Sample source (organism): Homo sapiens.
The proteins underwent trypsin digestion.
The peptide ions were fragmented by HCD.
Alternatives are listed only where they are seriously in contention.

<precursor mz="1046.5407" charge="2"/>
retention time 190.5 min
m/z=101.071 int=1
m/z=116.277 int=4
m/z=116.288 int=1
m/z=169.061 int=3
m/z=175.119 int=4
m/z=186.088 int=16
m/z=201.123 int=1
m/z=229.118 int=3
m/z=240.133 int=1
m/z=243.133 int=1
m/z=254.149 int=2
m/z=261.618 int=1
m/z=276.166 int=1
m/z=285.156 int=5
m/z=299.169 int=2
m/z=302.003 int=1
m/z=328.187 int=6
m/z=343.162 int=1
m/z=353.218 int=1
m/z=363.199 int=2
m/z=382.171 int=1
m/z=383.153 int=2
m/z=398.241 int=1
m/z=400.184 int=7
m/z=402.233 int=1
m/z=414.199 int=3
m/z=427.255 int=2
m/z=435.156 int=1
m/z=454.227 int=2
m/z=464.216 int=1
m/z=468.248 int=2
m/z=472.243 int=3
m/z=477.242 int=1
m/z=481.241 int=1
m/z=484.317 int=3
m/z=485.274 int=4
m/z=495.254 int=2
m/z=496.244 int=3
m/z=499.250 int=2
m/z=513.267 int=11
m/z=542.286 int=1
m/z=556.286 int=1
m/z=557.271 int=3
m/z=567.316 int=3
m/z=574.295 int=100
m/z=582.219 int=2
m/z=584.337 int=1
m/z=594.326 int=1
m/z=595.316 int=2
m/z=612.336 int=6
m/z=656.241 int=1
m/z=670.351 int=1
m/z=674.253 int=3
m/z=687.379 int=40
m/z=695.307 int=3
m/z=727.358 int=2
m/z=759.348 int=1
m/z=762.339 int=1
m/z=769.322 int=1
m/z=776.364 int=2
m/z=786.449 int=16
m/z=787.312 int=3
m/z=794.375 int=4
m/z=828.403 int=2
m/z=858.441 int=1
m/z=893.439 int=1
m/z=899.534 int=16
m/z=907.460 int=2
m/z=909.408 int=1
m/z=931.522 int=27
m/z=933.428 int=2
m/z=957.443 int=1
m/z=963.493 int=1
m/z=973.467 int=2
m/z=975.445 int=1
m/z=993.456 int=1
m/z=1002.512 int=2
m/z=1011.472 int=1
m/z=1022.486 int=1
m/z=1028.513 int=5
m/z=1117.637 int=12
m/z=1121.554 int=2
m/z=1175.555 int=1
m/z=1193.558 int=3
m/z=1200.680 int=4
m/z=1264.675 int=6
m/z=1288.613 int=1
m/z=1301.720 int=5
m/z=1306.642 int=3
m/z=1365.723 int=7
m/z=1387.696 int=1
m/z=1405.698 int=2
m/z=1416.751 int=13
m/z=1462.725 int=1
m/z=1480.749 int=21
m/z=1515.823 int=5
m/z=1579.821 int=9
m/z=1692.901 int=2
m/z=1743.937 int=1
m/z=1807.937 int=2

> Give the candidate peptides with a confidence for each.
GQVDLVDTM(ox)AFLVIPNSTR (near certain, 99%)

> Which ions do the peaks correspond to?
574.295 = y5 | 687.379 = y6 | 1480.749 = y13 | 186.088 = b2 | 786.449 = y7 | 899.534 = y8 | 1416.751 = y13-64 | 1117.637 = y10 | 513.267 = b5 | 1579.821 = y14 | 1365.723 = y12 | 400.184 = b4 | 612.336 = b6 | 1264.675 = y11 | 328.187 = internal VDL | 1515.823 = y14-64 | 1301.720 = y12-64 | 285.156 = b3 | 1200.680 = y11-64 | 485.274 = a5 | 175.119 = y1 | 557.271 = y5-17 | 496.244 = b5-17 | 229.118 = internal DL | 169.061 = b2-17 | 1193.558 = b11 | 1306.642 = b12 | 383.153 = b4-17 | 495.254 = b5-18 | 1405.698 = b13 | 1807.937 = y16 | 363.199 = y3 | 1692.901 = y15 | 427.255 = internal VDLV | 727.358 = b7 | 1743.937 = y16-64 | 594.326 = b6-18 | 1462.725 = y13-18 | 101.071 = imm. Q | 343.162 = internal QVD | 435.156 = internal DTM(ox)A | 201.123 = internal DL-28 | 382.171 = b4-18 | 1387.696 = b13-18 | 556.286 = y5-18 | 276.166 = y2 | 975.445 = b9 | 957.443 = b9-18 | 670.351 = y6-17 | 477.242 = y4

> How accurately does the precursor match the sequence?
Against the calculated m/z of 1046.5408, the error is -0.1 ppm.

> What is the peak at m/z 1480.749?
You are looking at y13 at m/z 1480.749, which corresponds to the last 13 residues (DTMAFLVIPNSTR), charge 1+.

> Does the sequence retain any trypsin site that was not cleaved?
No missed cleavages.

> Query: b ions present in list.
b2, b3, b4, b5, b6, b7, b9, b11, b12 and b13.